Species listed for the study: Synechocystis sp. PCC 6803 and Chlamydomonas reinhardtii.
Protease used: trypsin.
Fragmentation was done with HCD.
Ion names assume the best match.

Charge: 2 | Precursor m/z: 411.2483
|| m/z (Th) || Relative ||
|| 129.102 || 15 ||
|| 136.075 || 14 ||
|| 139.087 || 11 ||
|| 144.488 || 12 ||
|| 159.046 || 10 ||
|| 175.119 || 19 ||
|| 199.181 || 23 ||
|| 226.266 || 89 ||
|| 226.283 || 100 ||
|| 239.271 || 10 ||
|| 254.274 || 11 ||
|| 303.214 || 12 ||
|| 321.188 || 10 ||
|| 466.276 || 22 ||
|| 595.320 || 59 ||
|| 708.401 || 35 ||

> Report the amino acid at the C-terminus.
R = arginine.

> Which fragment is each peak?
- 175.12: y1
- 466.28: y4
- 595.32: y5
- 708.40: y6
- 199.18: a2

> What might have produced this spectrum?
{"ILEPPPR": 0.99}

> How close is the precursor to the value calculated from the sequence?
By calculation the m/z is 411.2476, which means an error of +1.7 ppm.